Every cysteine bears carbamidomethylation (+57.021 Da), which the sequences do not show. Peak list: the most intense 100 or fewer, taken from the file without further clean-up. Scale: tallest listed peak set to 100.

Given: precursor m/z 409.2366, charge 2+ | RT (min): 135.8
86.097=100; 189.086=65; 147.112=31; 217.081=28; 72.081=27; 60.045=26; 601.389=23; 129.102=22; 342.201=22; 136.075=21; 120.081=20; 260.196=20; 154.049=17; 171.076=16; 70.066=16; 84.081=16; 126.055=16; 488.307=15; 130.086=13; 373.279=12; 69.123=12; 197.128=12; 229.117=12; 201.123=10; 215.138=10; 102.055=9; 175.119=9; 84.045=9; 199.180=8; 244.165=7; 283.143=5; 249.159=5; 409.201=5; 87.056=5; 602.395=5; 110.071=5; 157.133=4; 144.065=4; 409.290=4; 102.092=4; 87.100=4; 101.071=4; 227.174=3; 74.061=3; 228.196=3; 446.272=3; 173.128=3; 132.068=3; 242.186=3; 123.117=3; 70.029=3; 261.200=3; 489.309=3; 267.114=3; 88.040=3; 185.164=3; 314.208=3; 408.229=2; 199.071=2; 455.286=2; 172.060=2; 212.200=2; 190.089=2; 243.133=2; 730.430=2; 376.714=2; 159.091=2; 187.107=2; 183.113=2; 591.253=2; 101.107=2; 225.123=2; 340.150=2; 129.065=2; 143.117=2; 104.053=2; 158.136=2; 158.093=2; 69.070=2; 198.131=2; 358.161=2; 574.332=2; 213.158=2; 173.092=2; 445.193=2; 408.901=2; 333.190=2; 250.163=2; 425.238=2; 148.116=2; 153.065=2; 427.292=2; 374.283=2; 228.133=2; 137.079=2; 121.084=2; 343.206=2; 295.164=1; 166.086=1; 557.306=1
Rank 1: SEIDLLK
Assignment confidence: 80%
Other contenders: SEIDILK (15%)
What each peak is for the leading candidate:
a1 60.05
immonium E-H2O 84.05
immonium K-NH3 84.08
immonium L/I 86.10
immonium L/I isotope 87.10
immonium D 88.04
immonium K 101.11
immonium E 102.06
y1-H2O 129.10
y1-NH3 130.09
y1 147.11
y1 isotope 148.12
a2 189.09
a2 isotope 190.09
b2-H2O 199.07
internal LL-CO 199.18
internal ID-CO 201.12
internal EI-CO 215.14
b2 217.08
internal EI-H2O 225.12
internal LL 227.17
internal ID 229.12
y2-H2O 242.19
internal EI 243.13
y2 260.20
y2 isotope 261.20
internal EID-H2O 340.15
internal IDL 342.20
internal IDL isotope 343.21
internal EID 358.16
y3 373.28
y3 isotope 374.28
b4 445.19
internal IDLL 455.29
y4 488.31
y4 isotope 489.31
y5 601.39
y5 isotope 602.40
y6 730.43

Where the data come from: Organism: Danio rerio. Recorded for this sample: material: whole brain homogenate. The peptides result from digestion with trypsin. The mass spectrometer used for acquisition was Q Exactive.